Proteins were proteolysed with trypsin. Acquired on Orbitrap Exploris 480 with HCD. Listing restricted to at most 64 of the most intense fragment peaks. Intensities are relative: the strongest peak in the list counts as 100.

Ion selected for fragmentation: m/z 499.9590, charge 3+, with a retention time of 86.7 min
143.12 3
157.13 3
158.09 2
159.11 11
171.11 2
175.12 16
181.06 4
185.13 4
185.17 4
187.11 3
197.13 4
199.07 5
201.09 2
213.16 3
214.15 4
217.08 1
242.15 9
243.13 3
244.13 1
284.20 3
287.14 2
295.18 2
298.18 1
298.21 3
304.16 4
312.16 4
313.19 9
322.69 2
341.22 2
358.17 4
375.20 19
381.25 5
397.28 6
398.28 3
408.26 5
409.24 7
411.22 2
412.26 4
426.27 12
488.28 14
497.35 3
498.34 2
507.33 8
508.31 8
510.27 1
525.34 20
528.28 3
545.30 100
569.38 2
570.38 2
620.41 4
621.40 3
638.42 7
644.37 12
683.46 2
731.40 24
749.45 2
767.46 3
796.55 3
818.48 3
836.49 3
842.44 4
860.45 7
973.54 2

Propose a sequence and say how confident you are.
{"QLAIVLESVGLAER": "near certain, 99%"}

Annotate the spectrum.
* 175.12 = y1
* 304.16 = y2
* 375.20 = y3
* 488.28 = y4
* 545.30 = y5
* 644.37 = y6
* 322.69 = y6++
* 731.40 = y7
* 860.45 = y8
* 973.54 = y9
* 242.15 = b2
* 313.19 = b3
* 426.27 = b4
* 525.34 = b5
* 638.42 = b6
* 767.46 = b7
* 158.09 = y1-NH3
* 287.14 = y2-NH3
* 358.17 = y3-NH3
* 528.28 = y5-NH3
* 842.44 = y8-H2O
* 295.18 = b3-H2O
* 408.26 = b4-H2O
* 409.24 = b4-NH3
* 507.33 = b5-H2O
* 508.31 = b5-NH3
* 620.41 = b6-H2O
* 749.45 = b7-H2O
* 836.49 = b8-H2O
* 214.15 = a2
* 398.28 = a4
* 497.35 = a5
* 143.12 = int. GL-CO
* 157.13 = int. LA-CO
* 159.11 = int. SV-CO
* 171.11 = int. GL
* 185.13 = int. LA
* 185.17 = int. IV-CO
* 187.11 = int. SV
* 199.07 = int. ES-H2O
* 201.09 = int. AE
* 213.16 = int. IV
* 217.08 = int. ES
* 243.13 = int. LE
* 244.13 = int. SVG
* 284.20 = int. AIV
* 298.21 = int. LAI
* 341.22 = int. VGLA
* 397.28 = int. LAIV

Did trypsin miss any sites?
The peptide contains none.

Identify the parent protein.
Small ribosomal subunit protein uS4 (rpsD, A1BA23), residues 149 to 162.

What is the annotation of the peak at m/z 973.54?
For m/z 973.54, the assignment is y9: the last 9 residues (LESVGLAER), charge 1+.